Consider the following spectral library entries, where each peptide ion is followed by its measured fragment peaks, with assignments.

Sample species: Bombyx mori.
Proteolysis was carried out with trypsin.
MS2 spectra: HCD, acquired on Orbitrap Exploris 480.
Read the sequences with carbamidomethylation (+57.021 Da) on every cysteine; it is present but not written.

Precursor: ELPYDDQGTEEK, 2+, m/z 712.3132
• pic 215.1396 / 1.00 (a2+)
• pic 591.2529 / 0.97 (y10++)
• pic 921.3818 / 0.75 (y8+)
• pic 159.1133 / 0.72
• pic 233.1291 / 0.68 (int. PY-CO)
• pic 1084.4470 / 0.63 (y9+)
• pic 1181.5001 / 0.59 (y10+)
• pic 866.4397 / 0.32
• pic 187.1084 / 0.28
• pic 338.1834 / 0.25
• pic 1238.5686 / 0.25
• pic 806.3549 / 0.24 (y7+)
• pic 376.1513 / 0.22 (int. PYD)
• pic 261.1241 / 0.21 (int. PY)
• pic 1109.5250 / 0.21
• pic 619.7885 / 0.21
• pic 197.1289 / 0.20
• pic 691.3281 / 0.19 (y6+)
• pic 563.2694 / 0.19 (y5+)
• pic 491.1786 / 0.17 (int. PYDD)
• pic 694.3944 / 0.17
• pic 995.4828 / 0.17
• pic 175.1193 / 0.17
• pic 276.1562 / 0.16 (y2+)
• pic 243.1346 / 0.14 (b2+)
• pic 674.3032 / 0.14 (y6-NH3+)
• pic 555.2672 / 0.14
• pic 541.3496 / 0.13
• pic 610.7835 / 0.12
• pic 467.2271 / 0.12
• pic 1221.5403 / 0.11
• pic 566.2947 / 0.11
• pic 845.4165 / 0.11
• pic 258.1454 / 0.11 (y2-H2O+)
• pic 1092.5013 / 0.08
• pic 244.0934 / 0.08 (int. DQ)
• pic 695.3733 / 0.08
• pic 225.1237 / 0.08 (b2-H2O+)
• pic 906.3483 / 0.07
• pic 582.2477 / 0.07 (y10-H2O++)
• pic 226.0831 / 0.07
• pic 619.2343 / 0.07 (int. PYDDQ)
• pic 704.3286 / 0.06
• pic 316.1512 / 0.06
• pic 1163.4886 / 0.06 (y10-H2O+)
• pic 387.1886 / 0.06 (y3-H2O+)
• pic 1035.3849 / 0.06
• pic 1220.5663 / 0.06
• pic 703.8298 / 0.05
• pic 506.2494 / 0.05 (y4+)
• pic 669.3239 / 0.05
• pic 1066.4271 / 0.05 (y9-H2O+)
• pic 903.3768 / 0.05 (y8-H2O+)
• pic 405.2010 / 0.05 (y3+)
• pic 187.1418 / 0.04
• pic 809.4355 / 0.04
• pic 904.3655 / 0.04
• pic 199.0716 / 0.04
• pic 629.3021 / 0.04
• pic 498.2497 / 0.04
• pic 489.2410 / 0.04
• pic 263.0714 / 0.04
• pic 673.3264 / 0.04
• pic 759.2937 / 0.04
Match confidence: 99%

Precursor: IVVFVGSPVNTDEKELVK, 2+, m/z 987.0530
• pic 213.1603 / 1.00 (b2+)
• pic 1415.7424 / 0.89 (y13+)
• pic 312.2291 / 0.79 (b3+)
• pic 1271.6870 / 0.71 (y11+)
• pic 185.1653 / 0.40 (a2+)
• pic 459.2979 / 0.38 (b4+)
• pic 247.1447 / 0.35 (int. VF)
• pic 1514.8057 / 0.27 (y14+)
• pic 346.2137 / 0.27 (int. VVF)
• pic 219.1498 / 0.26 (int. VF-CO)
• pic 431.3022 / 0.23 (a4+)
• pic 1358.7227 / 0.20 (y12+)
• pic 1661.8884 / 0.17 (y15+)
• pic 636.3486 / 0.16 (y11++)
• pic 1269.6333 / 0.16
• pic 1417.7238 / 0.15
• pic 1662.8674 / 0.14
• pic 1125.5807 / 0.14
• pic 360.2302 / 0.14
• pic 1075.5656 / 0.13 (y9+)
• pic 745.4498 / 0.11 (y6+)
• pic 831.4440 / 0.10 (y15++)
• pic 616.4072 / 0.10 (y5+)
• pic 757.9073 / 0.09 (y14++)
• pic 1170.5576 / 0.09
• pic 267.2071 / 0.09
• pic 1057.4879 / 0.08
• pic 1026.5161 / 0.08
• pic 1397.7402 / 0.08 (y13-H2O+)
• pic 445.2849 / 0.08 (int. VVFV)
• pic 961.5283 / 0.08 (y8+)
• pic 1321.6113 / 0.08
• pic 969.4722 / 0.07
• pic 913.4341 / 0.07
• pic 1761.9427 / 0.07
• pic 860.4832 / 0.07 (y7+)
• pic 1076.5835 / 0.06
• pic 929.4658 / 0.06
• pic 246.1820 / 0.06 (y2+)
• pic 175.1197 / 0.06
• pic 558.3677 / 0.06 (b5+)
• pic 978.9722 / 0.06
• pic 880.9871 / 0.06 (y16++)
• pic 679.8689 / 0.06 (y12++)
• pic 708.3820 / 0.06 (y13++)
• pic 708.8748 / 0.05
• pic 1760.9691 / 0.05
• pic 654.3304 / 0.05
• pic 488.3097 / 0.05 (y4+)
• pic 784.3770 / 0.05
• pic 391.2013 / 0.05 (int. FVGS)
• pic 516.3231 / 0.05
• pic 952.4545 / 0.05
• pic 1174.6272 / 0.05 (y10+)
• pic 159.0916 / 0.05
• pic 585.3467 / 0.05
• pic 736.8461 / 0.05
• pic 1254.6664 / 0.05 (y11-NH3+)
• pic 923.4148 / 0.05
• pic 1171.5814 / 0.05
• pic 970.4320 / 0.05
• pic 824.4461 / 0.05
• pic 714.3765 / 0.05
• pic 359.2667 / 0.05 (y3+)
Match confidence: 99%